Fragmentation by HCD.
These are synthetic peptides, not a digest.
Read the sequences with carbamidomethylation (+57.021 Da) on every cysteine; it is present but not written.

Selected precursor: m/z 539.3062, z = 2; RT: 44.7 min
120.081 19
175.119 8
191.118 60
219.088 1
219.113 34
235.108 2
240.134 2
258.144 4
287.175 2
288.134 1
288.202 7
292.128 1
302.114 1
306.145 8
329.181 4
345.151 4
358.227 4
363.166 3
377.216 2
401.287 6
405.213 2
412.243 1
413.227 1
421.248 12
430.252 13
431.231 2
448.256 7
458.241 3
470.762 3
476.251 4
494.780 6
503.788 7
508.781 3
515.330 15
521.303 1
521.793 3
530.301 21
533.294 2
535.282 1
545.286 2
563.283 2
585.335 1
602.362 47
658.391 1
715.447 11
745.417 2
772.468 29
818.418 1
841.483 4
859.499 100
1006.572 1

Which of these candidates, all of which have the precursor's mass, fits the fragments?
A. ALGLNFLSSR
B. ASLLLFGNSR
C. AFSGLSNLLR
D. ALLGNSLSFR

Candidate C. Matched ions (b and y): 3 for A, 3 for B, 17 for C and 3 for D.

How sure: 99%
Fragment matches:
859.499  y8
191.118  a2
602.362  y5
219.113  b2
772.468  y7
530.301  p-H2O++
120.081  immonium F
515.330  y4
430.252  y8++
421.248  y8-H2O++
715.447  y6
306.145  b3
175.119  y1
503.788  y9++
448.256  a5
288.202  y2
401.287  y3
494.780  y9-H2O++
476.251  b5
841.483  y8-H2O
358.227  y6++
258.144  internal SGL
458.241  b5-H2O
363.166  b4
235.108  internal FS
563.283  b6
240.134  internal SGL-H2O
405.213  internal FSGL
288.134  b3-H2O
1006.572  y9
292.128  internal FSG
585.335  y5-NH3